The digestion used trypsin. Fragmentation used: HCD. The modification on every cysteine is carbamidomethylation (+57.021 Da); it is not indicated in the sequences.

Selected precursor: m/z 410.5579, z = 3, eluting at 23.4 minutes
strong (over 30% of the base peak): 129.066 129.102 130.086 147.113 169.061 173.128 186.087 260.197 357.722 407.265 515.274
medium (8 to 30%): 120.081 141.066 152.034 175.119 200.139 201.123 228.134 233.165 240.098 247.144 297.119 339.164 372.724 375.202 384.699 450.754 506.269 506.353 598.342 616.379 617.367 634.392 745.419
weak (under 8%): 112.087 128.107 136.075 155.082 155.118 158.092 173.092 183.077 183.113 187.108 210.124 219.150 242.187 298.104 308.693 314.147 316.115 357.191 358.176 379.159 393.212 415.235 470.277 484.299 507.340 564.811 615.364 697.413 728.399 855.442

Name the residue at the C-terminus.
Residue: arginine (R).

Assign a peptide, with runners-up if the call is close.
TVEADVNGLRR [0.99]

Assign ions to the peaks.
- 112.087: immonium R-NH3
- 158.092: y1-NH3
- 173.128: a2
- 175.119: y1
- 183.113: b2-H2O
- 201.123: b2
- 298.104: internal EAD-H2O
- 316.115: internal EAD
- 357.722: y6++
- 415.235: y7++
- 450.754: y8++
- 484.299: y4-NH3
- 506.269: y9-H2O++
- 515.274: y9++
- 564.811: y10++
- 598.342: y5-NH3
- 615.364: y5
- 697.413: y6-NH3